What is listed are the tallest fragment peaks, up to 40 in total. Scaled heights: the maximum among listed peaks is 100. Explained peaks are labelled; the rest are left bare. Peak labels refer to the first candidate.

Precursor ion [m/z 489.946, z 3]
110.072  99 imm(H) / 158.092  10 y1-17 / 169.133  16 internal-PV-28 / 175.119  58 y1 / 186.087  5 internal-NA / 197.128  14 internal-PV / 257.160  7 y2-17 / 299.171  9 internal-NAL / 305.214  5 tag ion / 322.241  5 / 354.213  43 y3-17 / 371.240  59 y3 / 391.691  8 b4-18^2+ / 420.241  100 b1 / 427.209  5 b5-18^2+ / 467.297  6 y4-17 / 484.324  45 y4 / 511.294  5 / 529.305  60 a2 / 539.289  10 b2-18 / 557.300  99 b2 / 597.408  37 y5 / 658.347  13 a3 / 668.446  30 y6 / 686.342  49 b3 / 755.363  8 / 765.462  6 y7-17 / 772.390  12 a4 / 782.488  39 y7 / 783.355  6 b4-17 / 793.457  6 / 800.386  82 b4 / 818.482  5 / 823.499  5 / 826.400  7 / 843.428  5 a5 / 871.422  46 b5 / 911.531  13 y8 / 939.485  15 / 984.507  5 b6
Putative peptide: [TMTpro]-DHENALLPVR [0.99]
Modified residues: a TMTpro tag on the N-terminus
Formula: C58[13C]7H107N17[15N]2O19
Calculated monoisotopic mass: 1466.8166 Da
Intensity explained: 95%
From protein: Complement factor B-like (LOC103052347, A0A9F2REA6)
Protein positions: 199-208
Observed mass: 1466.816 Da
Residues whose order the peaks leave open: P8-V9

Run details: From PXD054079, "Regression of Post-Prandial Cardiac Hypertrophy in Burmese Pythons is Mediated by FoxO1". The material is from Python bivittatus. Experimental condition: material: heart ventricle tissue; mixed: pooled feeding timepoints (TMT multiplex). The digestion used trypsin. Instrument | Q Exactive HF-X. Multiply charged fragments may be listed at their singly charged m/z, since the data were charge-deconvoluted.